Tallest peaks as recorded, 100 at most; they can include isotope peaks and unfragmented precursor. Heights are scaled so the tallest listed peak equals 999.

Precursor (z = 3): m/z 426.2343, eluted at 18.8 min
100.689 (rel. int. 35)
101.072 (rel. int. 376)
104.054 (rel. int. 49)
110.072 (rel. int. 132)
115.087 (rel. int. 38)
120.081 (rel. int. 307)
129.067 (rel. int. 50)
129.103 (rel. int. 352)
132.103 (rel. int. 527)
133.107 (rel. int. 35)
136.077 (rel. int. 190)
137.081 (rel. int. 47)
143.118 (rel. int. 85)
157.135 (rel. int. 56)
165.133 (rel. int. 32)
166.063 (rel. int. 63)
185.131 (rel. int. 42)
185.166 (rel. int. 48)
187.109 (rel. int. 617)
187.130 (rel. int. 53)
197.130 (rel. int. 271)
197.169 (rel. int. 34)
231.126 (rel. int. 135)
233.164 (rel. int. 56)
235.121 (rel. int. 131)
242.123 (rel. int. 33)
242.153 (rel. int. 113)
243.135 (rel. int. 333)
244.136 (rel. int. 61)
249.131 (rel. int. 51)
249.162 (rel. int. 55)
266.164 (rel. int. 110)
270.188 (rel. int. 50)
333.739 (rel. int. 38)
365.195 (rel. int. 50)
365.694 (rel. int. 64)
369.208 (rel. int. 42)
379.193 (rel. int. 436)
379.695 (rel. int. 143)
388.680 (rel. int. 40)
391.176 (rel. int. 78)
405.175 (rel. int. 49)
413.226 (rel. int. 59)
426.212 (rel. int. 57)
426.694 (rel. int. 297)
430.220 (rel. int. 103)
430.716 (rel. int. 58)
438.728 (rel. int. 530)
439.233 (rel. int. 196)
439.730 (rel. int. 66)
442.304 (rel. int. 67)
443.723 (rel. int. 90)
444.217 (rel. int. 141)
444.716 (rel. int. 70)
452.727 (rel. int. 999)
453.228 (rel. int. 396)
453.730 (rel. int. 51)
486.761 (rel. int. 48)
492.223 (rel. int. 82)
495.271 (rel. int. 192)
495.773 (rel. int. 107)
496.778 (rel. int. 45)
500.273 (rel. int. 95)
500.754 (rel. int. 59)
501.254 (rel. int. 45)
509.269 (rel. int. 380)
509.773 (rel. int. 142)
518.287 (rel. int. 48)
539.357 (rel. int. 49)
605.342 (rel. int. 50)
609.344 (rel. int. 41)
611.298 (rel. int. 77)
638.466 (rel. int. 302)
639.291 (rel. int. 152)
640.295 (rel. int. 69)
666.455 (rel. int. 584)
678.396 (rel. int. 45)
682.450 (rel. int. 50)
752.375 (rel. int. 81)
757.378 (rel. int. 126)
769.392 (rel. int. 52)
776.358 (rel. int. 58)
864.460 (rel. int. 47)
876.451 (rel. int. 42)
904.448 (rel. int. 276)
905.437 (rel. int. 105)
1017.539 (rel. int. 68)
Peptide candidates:
#1 KHPHQEFIQL - 99%
Modifications: none
Formula: C59H89N17O15
Error: +6.8 ppm
Residues whose order the peaks leave open: K1-H2, P3-H4, Q5-E6
Annotated peaks: {"101.07": "imm. Q", "110.07": "imm. H", "120.08": "imm. F", "132.10": "y1+", "133.11": "y1+ 13C", "235.12": "internal-HP", "242.15": "y2-H2O+", "243.14": "y2-NH3+", "244.14": "y2-NH3+ 13C", "266.16": "b2+", "379.19": "b6++", "379.70": "b6++ 13C", "443.72": "b7-H2O++", "444.22": "b7-NH3++", "444.72": "b7-NH3++ 13C", "452.73": "b7++", "453.23": "b7++ 13C", "453.73": "b7++ 13C2", "492.22": "internal-PHQE", "500.27": "b4+", "500.75": "b8-NH3++", "501.25": "b8-NH3++ 13C", "509.27": "b8++", "509.77": "b8++ 13C", "639.29": "internal-PHQEF", "640.30": "internal-PHQEF 13C", "752.38": "internal-PHQEFI", "757.38": "b6+", "876.45": "a7+", "904.45": "b7+", "1017.54": "b8+"}

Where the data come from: The sample comes from Desulfofundulus sp. TPOSR. Sample details: strain: TPOSR (DSM 110707); genome: GCF_011393055.1; material: cells; treatment: methanol (20 mM) as electron donor; time: mid-exponential phase. Digested with trypsin. Fragment spectra were generated by HCD and measured on Orbitrap Exploris 480.